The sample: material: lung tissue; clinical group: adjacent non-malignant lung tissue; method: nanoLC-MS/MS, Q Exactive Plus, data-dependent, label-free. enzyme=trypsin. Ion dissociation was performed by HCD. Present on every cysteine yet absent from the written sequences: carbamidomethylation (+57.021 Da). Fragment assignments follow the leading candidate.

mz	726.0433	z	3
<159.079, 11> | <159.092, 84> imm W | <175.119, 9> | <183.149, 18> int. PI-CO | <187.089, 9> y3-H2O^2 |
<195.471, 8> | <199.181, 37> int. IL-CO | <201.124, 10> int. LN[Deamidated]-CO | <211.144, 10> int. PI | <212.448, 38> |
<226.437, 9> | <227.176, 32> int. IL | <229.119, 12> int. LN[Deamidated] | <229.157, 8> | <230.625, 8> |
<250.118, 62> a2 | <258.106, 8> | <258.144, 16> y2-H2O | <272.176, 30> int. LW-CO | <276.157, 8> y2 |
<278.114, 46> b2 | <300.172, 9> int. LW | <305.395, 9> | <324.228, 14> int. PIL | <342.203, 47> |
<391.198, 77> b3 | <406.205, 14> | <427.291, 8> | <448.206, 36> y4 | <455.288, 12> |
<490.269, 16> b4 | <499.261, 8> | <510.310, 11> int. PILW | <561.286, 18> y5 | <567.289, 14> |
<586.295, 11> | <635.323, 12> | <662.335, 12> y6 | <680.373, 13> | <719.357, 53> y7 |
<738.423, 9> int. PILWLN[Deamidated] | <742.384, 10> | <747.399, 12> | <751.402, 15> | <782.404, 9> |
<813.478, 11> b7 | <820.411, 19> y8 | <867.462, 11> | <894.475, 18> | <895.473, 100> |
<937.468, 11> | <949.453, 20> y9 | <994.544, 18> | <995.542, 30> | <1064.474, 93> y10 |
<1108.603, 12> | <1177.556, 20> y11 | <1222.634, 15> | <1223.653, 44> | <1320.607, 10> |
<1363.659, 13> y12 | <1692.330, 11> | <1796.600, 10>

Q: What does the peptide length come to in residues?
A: Peptide length = 19 residues.

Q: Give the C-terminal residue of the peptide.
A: Lysine [K].

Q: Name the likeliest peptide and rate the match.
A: NYIVPILWLN[Deamidated]ETGTIGDEK
Probability correct: 0.99

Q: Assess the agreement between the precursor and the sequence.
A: From the calculated m/z, 726.0439, an error of -0.9 ppm follows.

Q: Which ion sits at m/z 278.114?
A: At m/z 278.114 the ion is b2, which denotes the first 2 residues (NY), charge 1+.

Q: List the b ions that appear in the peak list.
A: b2, b3, b4 and b7.

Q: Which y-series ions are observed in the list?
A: y2, y4, y5, y6, y7, y8, y9, y10, y11 and y12.